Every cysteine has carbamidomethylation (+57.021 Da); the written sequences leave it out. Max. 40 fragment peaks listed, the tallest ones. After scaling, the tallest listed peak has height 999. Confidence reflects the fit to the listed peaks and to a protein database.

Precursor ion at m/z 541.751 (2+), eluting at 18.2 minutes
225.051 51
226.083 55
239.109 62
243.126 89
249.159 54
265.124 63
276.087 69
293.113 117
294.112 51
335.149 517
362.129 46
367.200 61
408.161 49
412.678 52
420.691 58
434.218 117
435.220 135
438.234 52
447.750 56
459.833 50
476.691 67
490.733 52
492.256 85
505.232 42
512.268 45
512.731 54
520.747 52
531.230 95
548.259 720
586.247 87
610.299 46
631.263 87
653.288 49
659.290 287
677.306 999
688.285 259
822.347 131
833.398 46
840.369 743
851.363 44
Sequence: ELYENVCR
Confidence in the match: 0.99
Competing matches: none close
PTMs: only the fixed ones
Calculated mass: 1081.4862 Da
Organism: Brucella abortus
Observed mass: 1081.487 Da
Peak identities:
ion	m/z
internal YE	293.113
y2	335.149
y6++	420.691
y3	434.218
y4-NH3	531.230
y4	548.259
b5-H2O	631.263
y5-H2O	659.290
y5	677.306
y6-H2O	822.347
y6	840.369

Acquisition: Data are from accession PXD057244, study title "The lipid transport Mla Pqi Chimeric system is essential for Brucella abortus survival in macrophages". Sample: Brucella abortus. Recorded for this sample: material: cell lysate; extract: Strep-tag affinity pull-down of MpcA (MagStrep XT beads). Proteins were digested with trypsin. The peptides were measured on timsTOF Pro.